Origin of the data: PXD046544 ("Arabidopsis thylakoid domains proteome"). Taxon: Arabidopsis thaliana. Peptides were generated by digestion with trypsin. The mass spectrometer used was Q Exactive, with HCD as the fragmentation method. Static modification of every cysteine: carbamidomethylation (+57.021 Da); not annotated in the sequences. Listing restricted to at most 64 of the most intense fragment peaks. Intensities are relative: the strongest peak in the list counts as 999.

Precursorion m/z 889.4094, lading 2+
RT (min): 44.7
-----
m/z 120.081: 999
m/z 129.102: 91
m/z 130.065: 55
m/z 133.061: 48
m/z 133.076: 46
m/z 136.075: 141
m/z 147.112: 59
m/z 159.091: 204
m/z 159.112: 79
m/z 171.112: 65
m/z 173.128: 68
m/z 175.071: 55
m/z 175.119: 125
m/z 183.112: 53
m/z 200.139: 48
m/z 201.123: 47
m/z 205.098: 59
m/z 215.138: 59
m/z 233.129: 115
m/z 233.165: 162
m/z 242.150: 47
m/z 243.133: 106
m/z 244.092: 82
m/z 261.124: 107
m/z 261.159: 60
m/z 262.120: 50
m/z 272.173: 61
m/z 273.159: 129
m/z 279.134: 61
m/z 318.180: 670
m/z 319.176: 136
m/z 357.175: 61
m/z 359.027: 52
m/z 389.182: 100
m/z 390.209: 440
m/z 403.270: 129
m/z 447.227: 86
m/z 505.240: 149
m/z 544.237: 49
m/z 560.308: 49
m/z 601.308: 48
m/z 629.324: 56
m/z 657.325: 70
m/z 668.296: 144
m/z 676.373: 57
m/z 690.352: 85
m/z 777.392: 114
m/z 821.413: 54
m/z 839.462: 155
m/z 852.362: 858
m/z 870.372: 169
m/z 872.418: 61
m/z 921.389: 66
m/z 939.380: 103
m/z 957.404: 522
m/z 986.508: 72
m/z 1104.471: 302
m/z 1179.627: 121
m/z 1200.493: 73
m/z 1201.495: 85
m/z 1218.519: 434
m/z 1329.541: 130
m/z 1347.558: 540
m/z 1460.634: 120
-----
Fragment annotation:
175.119: y1
390.209: y4
505.240: y5
668.296: y6
870.372: y7
957.404: y8
1104.471: y9
1218.519: y10
1347.558: y11
1460.634: y12
171.112: b2
318.180: b3
560.308: b5
821.413: b7
852.362: y7-H2O
1200.493: y10-H2O
1201.495: y10-NH3
1329.541: y11-H2O
657.325: b6-NH3
205.098: int. GF
215.138: int. IE-CO
233.165: int. FI-CO
243.133: int. IE
244.092: int. EN
261.159: int. FI
262.120: int. NF
357.175: int. IEN
120.081: F immonium
136.075: Y immonium
159.091: W immonium
Peptide matches:
1. LGFIENFSW[+15.9949]YDAGSR (confidence 90%)
Modified residues: oxidation on W9
Calculated mass: 1776.8107 Da
Precursor mass error: -3.7 ppm
Share of listed intensity explained: 72%
Bonds covered: 11 of 14
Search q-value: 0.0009
Observed mass: 1776.804 Da